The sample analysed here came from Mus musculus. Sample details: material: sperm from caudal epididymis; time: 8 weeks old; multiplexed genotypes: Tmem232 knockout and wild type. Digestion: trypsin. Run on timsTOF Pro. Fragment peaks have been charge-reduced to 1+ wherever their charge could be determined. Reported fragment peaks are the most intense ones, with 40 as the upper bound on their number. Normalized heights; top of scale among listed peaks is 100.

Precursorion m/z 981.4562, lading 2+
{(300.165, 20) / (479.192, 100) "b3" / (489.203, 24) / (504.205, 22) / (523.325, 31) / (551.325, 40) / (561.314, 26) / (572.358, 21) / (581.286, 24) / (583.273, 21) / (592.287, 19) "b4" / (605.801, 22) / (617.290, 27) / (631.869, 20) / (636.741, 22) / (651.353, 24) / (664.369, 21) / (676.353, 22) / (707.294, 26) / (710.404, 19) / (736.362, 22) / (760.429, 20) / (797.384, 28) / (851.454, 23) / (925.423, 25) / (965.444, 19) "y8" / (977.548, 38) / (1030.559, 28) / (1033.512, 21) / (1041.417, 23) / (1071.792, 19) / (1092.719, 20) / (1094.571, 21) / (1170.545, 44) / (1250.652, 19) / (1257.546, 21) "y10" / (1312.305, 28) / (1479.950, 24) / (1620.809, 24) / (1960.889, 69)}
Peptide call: YWELIYEDC(+57.02)MDLIAK (90%)
PTMs: carbamidomethylation on C9; Molecular formula: C90H132N18O27S2; Precursor mass error: +1.4 ppm; Bond coverage: 4 of 14; Protein's organism: Mus musculus; Neutral mass: 1960.898 Da; Residues whose order the peaks leave open: Y1-E3, Y6-E7, D8-K15